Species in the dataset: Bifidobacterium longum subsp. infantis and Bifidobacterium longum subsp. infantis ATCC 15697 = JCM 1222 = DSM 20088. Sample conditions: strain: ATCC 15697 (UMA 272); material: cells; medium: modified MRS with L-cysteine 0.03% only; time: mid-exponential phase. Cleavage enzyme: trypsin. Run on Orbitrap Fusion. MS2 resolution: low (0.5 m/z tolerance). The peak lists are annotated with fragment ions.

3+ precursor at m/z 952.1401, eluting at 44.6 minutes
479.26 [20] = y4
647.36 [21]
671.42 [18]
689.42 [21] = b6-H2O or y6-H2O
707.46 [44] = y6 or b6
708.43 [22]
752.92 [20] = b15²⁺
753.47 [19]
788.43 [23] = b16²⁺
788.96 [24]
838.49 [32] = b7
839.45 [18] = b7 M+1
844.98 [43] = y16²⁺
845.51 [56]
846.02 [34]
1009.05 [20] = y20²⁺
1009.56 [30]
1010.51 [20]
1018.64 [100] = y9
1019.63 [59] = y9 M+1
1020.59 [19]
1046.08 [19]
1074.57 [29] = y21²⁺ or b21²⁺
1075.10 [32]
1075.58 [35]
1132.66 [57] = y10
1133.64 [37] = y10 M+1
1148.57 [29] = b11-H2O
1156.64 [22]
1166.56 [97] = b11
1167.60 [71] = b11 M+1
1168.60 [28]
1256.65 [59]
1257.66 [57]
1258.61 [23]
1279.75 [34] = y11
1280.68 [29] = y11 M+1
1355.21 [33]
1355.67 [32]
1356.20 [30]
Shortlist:
1) TDILTYMN(deam)GGVPVAAAFNPLTDLSNMK (favoured)
Precursor neutral mass: 2853.398 Da